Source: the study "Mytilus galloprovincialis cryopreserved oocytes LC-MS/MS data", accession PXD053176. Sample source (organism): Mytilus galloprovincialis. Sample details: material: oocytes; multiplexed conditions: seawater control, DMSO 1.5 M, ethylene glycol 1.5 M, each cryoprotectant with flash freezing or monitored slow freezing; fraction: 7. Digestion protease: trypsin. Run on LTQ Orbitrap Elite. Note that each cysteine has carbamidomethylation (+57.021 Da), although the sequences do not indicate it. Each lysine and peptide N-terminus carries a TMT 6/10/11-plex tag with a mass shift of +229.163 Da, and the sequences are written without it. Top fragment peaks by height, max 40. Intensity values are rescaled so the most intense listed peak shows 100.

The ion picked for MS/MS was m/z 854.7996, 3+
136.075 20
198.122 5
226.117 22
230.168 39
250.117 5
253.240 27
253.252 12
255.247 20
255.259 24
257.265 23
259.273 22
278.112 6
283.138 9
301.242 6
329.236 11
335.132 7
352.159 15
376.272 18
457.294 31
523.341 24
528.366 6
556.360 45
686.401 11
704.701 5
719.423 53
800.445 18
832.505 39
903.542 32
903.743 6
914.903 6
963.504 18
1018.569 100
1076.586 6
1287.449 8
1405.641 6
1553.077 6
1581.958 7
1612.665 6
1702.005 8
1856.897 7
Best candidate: VQVYLADPQGSVLYNYFK
Chance of being right: 99%
Mods: only the fixed ones; Calculated monoisotopic mass: 2561.3936 Da; Explained intensity: 71%; Protein: Cysteine synthase 1 (MGAL_10B017601, A0A8B6CM37); Position in protein: 220-237; Species: Mytilus galloprovincialis; Observed mass: 2561.377 Da
Fragment assignments: immonium Y at 136.075, PQ-CO internal at 198.122, PQ internal at 226.117, whole tag at 230.168, YN-CO internal at 250.117, YN internal at 278.112, PQG internal at 283.138, a1 at 301.242, b1 at 329.236, y1 at 376.272, b2 at 457.294, y2 at 523.341, a3 at 528.366, b3 at 556.360, y3 at 686.401, b4 at 719.423, y4 at 800.445, b5 at 832.505, b6 at 903.542, y5 at 963.504, b7 at 1018.569, y6 at 1076.586